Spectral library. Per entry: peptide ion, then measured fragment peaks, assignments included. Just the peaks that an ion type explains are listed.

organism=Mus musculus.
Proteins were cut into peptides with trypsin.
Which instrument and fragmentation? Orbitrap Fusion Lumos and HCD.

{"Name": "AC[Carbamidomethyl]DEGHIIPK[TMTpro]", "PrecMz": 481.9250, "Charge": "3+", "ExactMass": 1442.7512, "peak_list": [[110.071,14.42,"imm. H"],[167.093,2.76,"int. GH-CO"],[195.088,4.76,"int. GH"],[204.080,6.22,"a2"],[232.075,8.67,"b2"],[251.150,2.10,"int. HI"],[274.690,20.41,"y2^2+"],[305.215,9.16,"cleaved tag"],[308.173,4.52,"int. GHI"],[324.131,6.03,"int. EGH"],[335.616,9.97,"b6^2+"],[437.217,3.43,"int. EGHI"],[439.158,22.35,"int. DEGH"],[451.320,36.69,"y1"],[548.374,100.00,"y2"],[642.231,13.39,"a6"],[661.458,10.01,"y3"],[670.226,27.25,"b6"],[755.317,5.36,"a7"],[774.544,2.64,"y4"],[783.311,8.23,"b7"]]}
Assignment confidence: confident, 99%